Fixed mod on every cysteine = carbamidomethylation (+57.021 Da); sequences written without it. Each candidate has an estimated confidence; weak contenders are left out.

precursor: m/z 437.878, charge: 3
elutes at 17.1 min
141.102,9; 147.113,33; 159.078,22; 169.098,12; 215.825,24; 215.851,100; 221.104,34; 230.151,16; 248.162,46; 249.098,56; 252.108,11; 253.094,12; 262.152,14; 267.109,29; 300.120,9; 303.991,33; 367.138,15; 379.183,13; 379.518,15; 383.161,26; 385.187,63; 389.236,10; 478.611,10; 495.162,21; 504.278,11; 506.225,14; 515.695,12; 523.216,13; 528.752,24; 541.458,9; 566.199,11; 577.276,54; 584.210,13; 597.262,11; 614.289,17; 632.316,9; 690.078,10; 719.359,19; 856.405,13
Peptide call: ASPAEHSQDLEK (firm)
Molecular formula: C54H86N16O22; Calculated monoisotopic mass: 1310.6103 Da; Bond coverage: 7 of 11; Protein: Zinc finger CCCH-type containing, antiviral 1 like (ZC3HAV1L, A0A3Q1M007); Location: 257-268
Peak assignments: y_1 at 147.113 | b_2 at 159.078 | y_10^3+ at 385.187 | y_3 at 389.236 | y_9^2+ at 528.752 | y_10^2+ at 577.276 | y_5 at 632.316 | y_6 at 719.359 | y_7 at 856.405

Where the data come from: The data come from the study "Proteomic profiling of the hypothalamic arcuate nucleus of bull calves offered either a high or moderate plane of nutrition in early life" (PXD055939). Sample from Bos taurus. Recorded for this sample: material: hypothalamic arcuate nucleus. Proteins were cut into peptides with trypsin. Acquisition details: instrument Q Exactive HF, fragmentation HCD.